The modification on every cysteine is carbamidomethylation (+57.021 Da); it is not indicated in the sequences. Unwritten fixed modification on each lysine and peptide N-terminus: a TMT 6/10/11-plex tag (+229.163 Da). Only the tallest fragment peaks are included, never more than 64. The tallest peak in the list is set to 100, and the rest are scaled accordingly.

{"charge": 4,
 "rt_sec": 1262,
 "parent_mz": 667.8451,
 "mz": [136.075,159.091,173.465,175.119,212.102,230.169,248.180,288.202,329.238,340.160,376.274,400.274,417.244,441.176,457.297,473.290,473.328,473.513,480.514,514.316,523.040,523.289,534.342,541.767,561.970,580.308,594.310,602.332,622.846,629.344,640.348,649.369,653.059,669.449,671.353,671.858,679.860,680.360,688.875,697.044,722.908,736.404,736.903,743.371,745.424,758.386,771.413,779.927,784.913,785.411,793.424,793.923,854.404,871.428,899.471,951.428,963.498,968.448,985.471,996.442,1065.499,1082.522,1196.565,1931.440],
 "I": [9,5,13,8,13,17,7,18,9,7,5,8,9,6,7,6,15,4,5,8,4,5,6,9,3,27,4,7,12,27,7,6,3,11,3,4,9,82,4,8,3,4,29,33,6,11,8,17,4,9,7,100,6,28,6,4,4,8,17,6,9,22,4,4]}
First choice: VAGGDEEKDLNPNQYYEIR
ID confidence: 0.99
Other contenders: none
Modifications: only the fixed ones; Theoretical neutral mass: 2667.3546 Da; Precursor mass error: -1.2 ppm; Bond coverage: 17 of 18; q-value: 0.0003; From protein: Probable lysine--tRNA ligase, cytoplasmic (CTHT_0044380, G0S934); Protein's organism: Chaetomium thermophilum; Residues whose order the peaks leave open: E7-K8
Peak annotations:
793.923	b11++
680.360	b9++
743.371	y5
736.903	b10++
871.428	y6
580.308	y4
629.344	b5
1082.522	y8
288.202	y2
230.169	tag ion
985.471	y7
212.102	int. NP
622.846	b8++
758.386	b6
417.244	y3
1065.499	y8-NH3
785.411	b11-NH3++
329.238	b1
136.075	immonium Y
541.767	y8++
175.119	y1
400.274	b2
968.448	y7-NH3
514.316	b4
602.332	int. EKD
340.160	int. PNQ
457.297	b3
854.404	y6-NH3
899.471	b13++
473.290	int. KD
963.498	b14++
671.858	b9-H2O++ isotope
784.913	b11-H2O++
1196.565	y9
671.353	b9-H2O++

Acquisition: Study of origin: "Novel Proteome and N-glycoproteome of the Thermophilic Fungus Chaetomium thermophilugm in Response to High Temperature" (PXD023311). Sample: Thermochaetoides thermophila. Recorded for this sample: strain: CGMCC 3.17990; material: mycelium; medium: CCM medium; time: 3 days growth; temperature: 30, 50 and 55 °C mixed in one TMT set; fraction: 8. Digestion: trypsin. Acquisition details: instrument Q Exactive Plus, fragmentation HCD.